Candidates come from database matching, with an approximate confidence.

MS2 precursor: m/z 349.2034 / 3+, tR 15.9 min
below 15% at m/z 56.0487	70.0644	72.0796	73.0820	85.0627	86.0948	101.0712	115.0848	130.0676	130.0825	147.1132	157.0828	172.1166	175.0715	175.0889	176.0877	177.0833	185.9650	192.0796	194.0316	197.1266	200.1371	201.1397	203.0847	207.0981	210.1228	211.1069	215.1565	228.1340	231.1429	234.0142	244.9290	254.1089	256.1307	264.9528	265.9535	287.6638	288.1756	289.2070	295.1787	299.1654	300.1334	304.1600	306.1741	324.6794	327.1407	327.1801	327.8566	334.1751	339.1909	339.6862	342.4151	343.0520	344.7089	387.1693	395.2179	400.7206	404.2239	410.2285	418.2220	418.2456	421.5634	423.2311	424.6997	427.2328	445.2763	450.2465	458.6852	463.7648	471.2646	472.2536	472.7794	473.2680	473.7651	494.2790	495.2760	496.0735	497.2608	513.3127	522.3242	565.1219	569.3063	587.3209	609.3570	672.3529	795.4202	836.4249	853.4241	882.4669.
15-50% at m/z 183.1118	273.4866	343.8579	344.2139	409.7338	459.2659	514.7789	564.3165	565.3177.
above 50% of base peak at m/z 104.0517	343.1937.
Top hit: QVMIRPSSK
ID confidence: 0.75
Lower-ranked matches: none
Peak labels: 70.0644 is Imm-P, 72.0796 is Imm-V, 86.0948 is Imm-L/I, 101.0712 is a1, 104.0517 is Imm-M, 147.1132 is y1, 175.0715 is int SS, 200.1371 is a2, 210.1228 is b2-18, 211.1069 is b2-17, 228.1340 is b2, 287.6638 is y5^2, 306.1741 is b5-17^2, 343.1937 is precursor-18^3, 344.2139 is y6^2, 400.7206 is y7-18^2, 409.7338 is y7^2, 418.2220 is y4, 450.2465 is b8^2, 459.2659 is y8^2, 472.2536 is b4, 795.4202 is b7-17, 882.4669 is b8-17

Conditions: Species of origin: Morus alba. Enzyme used for proteolysis: trypsin. Spectra were recorded on 6550 iFunnel Q-TOF LC/MS using CID fragmentation.